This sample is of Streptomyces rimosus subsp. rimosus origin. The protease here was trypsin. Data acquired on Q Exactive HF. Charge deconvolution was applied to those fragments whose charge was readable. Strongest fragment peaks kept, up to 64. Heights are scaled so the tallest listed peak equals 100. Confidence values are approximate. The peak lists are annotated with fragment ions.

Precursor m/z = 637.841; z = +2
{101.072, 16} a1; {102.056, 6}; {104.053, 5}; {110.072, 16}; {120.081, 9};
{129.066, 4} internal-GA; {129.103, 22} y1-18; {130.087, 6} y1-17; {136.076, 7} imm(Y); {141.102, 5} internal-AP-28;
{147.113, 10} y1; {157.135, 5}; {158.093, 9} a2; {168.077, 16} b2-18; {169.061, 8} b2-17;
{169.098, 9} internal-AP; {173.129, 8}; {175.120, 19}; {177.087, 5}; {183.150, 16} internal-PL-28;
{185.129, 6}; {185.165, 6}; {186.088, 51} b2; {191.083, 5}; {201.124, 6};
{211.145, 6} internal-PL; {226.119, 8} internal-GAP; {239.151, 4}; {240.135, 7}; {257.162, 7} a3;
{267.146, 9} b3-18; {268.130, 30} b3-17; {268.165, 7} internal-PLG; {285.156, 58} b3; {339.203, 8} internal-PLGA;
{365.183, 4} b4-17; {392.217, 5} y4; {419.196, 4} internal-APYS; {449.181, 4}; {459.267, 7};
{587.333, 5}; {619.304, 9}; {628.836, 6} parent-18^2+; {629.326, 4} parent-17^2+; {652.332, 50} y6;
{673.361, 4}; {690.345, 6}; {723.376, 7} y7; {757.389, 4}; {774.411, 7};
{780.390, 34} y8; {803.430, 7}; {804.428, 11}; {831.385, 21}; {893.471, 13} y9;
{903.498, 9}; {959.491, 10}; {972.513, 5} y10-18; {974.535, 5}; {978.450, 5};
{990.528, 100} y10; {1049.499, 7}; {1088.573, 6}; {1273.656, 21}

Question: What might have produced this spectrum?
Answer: {"QGVPLGAPYSASK": "99%"}